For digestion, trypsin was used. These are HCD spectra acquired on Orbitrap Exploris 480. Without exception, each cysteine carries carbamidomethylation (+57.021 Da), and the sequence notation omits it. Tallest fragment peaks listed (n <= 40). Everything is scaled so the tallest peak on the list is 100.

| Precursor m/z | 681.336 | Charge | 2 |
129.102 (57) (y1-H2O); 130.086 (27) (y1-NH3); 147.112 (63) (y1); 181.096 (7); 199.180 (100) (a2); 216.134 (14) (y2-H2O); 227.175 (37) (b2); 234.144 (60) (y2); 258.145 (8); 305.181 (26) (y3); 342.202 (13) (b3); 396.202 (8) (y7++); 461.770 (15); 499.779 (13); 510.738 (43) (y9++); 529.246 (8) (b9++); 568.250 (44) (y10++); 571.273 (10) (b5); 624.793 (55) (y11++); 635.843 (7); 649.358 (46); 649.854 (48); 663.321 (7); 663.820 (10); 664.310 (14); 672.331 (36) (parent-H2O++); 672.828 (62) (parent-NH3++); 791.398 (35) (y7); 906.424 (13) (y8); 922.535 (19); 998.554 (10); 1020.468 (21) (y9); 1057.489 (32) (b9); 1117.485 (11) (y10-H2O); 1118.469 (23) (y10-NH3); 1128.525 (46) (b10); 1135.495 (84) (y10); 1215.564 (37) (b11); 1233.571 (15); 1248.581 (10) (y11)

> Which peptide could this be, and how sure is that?
LLDNDSRNEASK (confidence 99%)

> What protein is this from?
Glucosamine-6-phosphate deaminase (DWZ95_07030, A0A3E4KU19, Bacteroides intestinalis), residues 197 to 208; it is shared, with other genes numbering 4.

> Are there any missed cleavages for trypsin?
1, on the C-terminal side of R7.

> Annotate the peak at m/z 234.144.
The ion y2 accounts for m/z 234.144: the last 2 residues (SK), charge 1+.